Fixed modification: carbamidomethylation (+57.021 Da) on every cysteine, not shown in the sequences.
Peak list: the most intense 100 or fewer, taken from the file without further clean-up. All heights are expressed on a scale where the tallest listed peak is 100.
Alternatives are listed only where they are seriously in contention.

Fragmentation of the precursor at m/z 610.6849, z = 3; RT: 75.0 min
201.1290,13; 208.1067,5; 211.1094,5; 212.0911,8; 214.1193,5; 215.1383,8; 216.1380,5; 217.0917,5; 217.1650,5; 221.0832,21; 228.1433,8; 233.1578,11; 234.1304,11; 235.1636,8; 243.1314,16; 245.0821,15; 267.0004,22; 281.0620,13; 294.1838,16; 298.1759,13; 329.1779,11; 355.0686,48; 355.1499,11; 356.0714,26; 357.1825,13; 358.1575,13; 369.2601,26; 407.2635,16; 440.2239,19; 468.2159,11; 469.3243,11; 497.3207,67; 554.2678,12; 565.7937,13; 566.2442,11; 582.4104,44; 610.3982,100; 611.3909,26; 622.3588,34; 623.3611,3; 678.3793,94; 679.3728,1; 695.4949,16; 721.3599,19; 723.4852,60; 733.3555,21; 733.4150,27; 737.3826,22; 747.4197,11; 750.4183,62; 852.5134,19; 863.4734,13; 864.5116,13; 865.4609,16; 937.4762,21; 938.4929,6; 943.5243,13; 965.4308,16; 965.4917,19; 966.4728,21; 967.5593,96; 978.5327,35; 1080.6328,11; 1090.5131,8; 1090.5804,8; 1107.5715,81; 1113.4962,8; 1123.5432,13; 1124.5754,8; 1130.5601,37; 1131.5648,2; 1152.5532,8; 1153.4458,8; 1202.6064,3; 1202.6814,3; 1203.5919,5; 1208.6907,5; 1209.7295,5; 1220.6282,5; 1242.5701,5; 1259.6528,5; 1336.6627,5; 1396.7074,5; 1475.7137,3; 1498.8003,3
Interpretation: RLVQLLEDIQTNLFK (near certain)
Mods: none; Formula: C83H140N22O24; Calculated monoisotopic mass: 1829.0411 Da; Backbone bonds with an ion: 10 of 14; Neutral mass: 1829.033 Da
Fragment annotation:
- y2, 294.1838
- b3, 369.2601
- y3, 407.2635
- a4, 469.3243
- b4, 497.3207
- y5, 622.3588
- y5 13C, 623.3611
- a6, 695.4949
- b6, 723.4852
- y6, 750.4183
- b7, 852.5134
- b8, 967.5593
- y8, 978.5327
- b9, 1080.6328
- y9, 1107.5715
- b10, 1208.6907
- y10, 1220.6282

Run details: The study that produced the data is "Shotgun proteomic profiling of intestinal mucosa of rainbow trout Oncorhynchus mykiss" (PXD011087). Source organism: Oncorhynchus mykiss. Sample details: material: posterior intestinal mucosa; treatment: Yersinia ruckeri biotype 2 (A7959-11) bath exposure; time: 3 days post exposure; extract: FASP tryptic digest. The peptides come from proteins digested with trypsin. Data were collected on TripleTOF 5600.